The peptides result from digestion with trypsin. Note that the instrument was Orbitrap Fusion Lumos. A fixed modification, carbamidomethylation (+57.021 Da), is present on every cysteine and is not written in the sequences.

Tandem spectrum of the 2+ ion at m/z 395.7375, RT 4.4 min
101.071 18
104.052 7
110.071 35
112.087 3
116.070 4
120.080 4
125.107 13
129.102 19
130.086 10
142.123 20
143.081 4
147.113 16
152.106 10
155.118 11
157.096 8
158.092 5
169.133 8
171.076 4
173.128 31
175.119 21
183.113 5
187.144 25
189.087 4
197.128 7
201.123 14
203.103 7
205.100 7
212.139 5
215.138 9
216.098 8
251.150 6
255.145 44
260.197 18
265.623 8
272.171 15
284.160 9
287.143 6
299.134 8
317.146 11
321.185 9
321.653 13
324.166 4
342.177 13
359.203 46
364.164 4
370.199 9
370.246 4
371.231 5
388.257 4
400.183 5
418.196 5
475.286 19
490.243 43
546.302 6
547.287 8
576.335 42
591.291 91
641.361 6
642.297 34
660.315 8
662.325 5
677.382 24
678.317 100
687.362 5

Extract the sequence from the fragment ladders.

At charge 2+, a precursor m/z of 395.7375 gives a neutral mass of 789.460 Da.

In the y series, reading runs from the C-terminus and begins at water plus a proton (19.018):
y1 147.113: +128.095 = K
y2 260.197: +113.084 = L/I
y3 388.257: +128.060 = Q
y4 475.286: +87.029 = S
y5 576.335: +101.049 = T
y6 677.382: +101.047 = T
Difference between MH+ and the last y ion: 113.09 = L/I

Matched peptide: LTTSQLK. Calculated mass: 789.460 Da. The mass differences alone cannot distinguish L from I.

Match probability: 0.99
Explained peaks: 147.113 is y1, 260.197 is y2, 388.257 is y3, 475.286 is y4, 576.335 is y5, 677.382 is y6, 215.138 is b2, 129.102 is y1-H2O, 130.086 is y1-NH3, 370.246 is y3-H2O, 371.231 is y3-NH3, 197.128 is b2-H2O, 187.144 is a2, 101.071 is imm(Q)